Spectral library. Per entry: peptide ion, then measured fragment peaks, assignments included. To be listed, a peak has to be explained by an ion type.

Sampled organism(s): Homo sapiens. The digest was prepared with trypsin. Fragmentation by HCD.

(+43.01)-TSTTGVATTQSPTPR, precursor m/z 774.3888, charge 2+
958.495 = 100 (y9),
473.200 = 65 (b5-H2O),
1114.586 = 56 (y11),
416.177 = 50 (b4-H2O),
887.459 = 45 (y8),
557.304 = 32 (y5),
786.411 = 31 (y7),
315.130 = 29 (b3-H2O),
491.210 = 25 (b5),
590.278 = 23 (b6),
685.364 = 18 (y6),
470.272 = 17 (y4),
1215.630 = 16 (y12),
1057.564 = 16 (y10),
145.061 = 13 (b1),
272.172 = 12 (y2),
333.140 = 8 (b3),
230.114 = 7 (internal TQ),
214.082 = 7 (b2-H2O)
Confidence: almost certain, 99%

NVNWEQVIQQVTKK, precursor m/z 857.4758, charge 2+
844.529 = 100 (y7),
214.119 = 88 (b2),
186.124 = 86 (a2),
1200.697 = 85 (y10),
1071.651 = 74 (y9),
1386.786 = 73 (y11),
750.915 = 71 (y12(2+)),
943.595 = 49 (y8),
328.162 = 48 (b3),
129.103 = 48 (y1-H2O),
1500.798 = 46 (y12),
848.944 = 43 (p-NH3(2+)),
731.438 = 24 (y6),
742.403 = 23 (y12-NH3(2+)),
514.244 = 22 (b4),
693.893 = 19 (y11(2+)),
201.124 = 19 (internal VT)
Confidence: highly likely, 90%

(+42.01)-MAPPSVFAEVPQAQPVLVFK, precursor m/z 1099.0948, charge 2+
1126.662 = 100 (y10),
977.047 = 83 (y18(2+)),
1572.879 = 36 (y14),
607.292 = 32 (b6-H2O),
702.455 = 30 (y6),
294.181 = 21 (y2),
1225.730 = 18 (y11),
599.318 = 18 (internal PPSVFA),
528.282 = 17 (internal PPSVF),
381.214 = 15 (internal PPSV),
342.149 = 14 (b3),
1354.775 = 13 (y12),
625.303 = 12 (b6),
1425.820 = 12 (y13),
282.145 = 11 (internal PPS),
393.249 = 9 (y3),
508.222 = 9 (b5-H2O),
264.134 = 8 (internal PPS-H2O),
245.095 = 8 (b2),
425.214 = 7 (internal PQAQ),
772.365 = 7 (b7),
1012.558 = 6 (y19(2+)),
901.542 = 6 (y8),
506.334 = 6 (y4)
Confidence: almost certain, 99%

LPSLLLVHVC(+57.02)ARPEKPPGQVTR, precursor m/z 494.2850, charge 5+
110.072 = 100 (Imm-H),
577.973 = 74 (y15(3+)),
173.128 = 72 (internal SL-CO),
797.926 = 71 (y14(2+)),
748.392 = 51 (y13(2+)),
175.119 = 47 (y1),
866.455 = 42 (y15(2+)),
201.123 = 42 (internal SL),
237.134 = 33 (internal VH),
199.180 = 30 (internal LL-CO),
377.713 = 29 (y7(2+)),
657.367 = 28 (y6),
227.175 = 28 (internal LL),
157.097 = 23 (internal PS-CO),
314.207 = 23 (internal SLL),
610.996 = 22 (y16(3+)),
209.140 = 20 (internal VH-CO),
754.420 = 20 (y7),
185.092 = 20 (internal PS),
915.990 = 19 (y16(2+)),
298.176 = 18 (b3),
686.384 = 18 (y18(3+)),
648.689 = 17 (y17(3+)),
280.165 = 16 (b3-H2O),
167.081 = 14 (internal PS-H2O),
183.149 = 14 (a2),
560.315 = 13 (y5),
542.305 = 13 (y5-H2O)
Confidence: almost certain, 99%

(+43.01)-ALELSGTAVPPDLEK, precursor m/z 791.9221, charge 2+
698.372 = 100 (y6),
357.177 = 53 (b3),
470.261 = 27 (b4),
228.134 = 23 (b2),
768.389 = 18 (b8-H2O),
1113.578 = 16 (y11),
797.441 = 14 (y7),
339.166 = 13 (b3-H2O),
147.113 = 12 (y1),
697.351 = 12 (b7-H2O),
1026.546 = 11 (y10),
557.294 = 9 (b5),
868.477 = 9 (y8),
243.134 = 7 (internal LE)
Confidence: almost certain, 99%